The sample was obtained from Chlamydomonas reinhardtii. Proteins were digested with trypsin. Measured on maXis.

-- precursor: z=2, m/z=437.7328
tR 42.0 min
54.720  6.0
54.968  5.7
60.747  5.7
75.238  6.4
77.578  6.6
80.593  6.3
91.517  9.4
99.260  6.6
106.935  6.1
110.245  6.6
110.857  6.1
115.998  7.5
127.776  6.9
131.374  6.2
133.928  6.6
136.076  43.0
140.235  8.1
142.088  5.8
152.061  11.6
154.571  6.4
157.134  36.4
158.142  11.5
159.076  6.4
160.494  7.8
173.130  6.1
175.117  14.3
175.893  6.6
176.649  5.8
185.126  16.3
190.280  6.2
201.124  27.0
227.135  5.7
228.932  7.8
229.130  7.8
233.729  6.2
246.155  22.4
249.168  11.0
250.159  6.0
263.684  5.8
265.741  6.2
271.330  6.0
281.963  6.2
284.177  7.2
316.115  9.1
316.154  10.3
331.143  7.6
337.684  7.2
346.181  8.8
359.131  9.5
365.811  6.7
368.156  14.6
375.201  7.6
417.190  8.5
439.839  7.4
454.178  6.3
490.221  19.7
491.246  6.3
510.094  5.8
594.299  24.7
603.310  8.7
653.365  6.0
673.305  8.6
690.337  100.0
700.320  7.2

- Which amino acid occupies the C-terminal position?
  Arginine (R).

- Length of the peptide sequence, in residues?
  It contains 8 residues.

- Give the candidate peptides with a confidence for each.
  #1 ALSLDEAR (confidence 0.99)

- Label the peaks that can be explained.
  y(1): 175.117
y(2): 246.155
y(3): 375.201
y(4): 490.221
y(5): 603.310
y(6): 690.337
b(2): 185.126
y(2)-NH3: 229.130
y(6)-NH3: 673.305
a(2): 157.134

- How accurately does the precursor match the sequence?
  Using the theoretical m/z of 437.7351, one obtains an error of -5.2 ppm.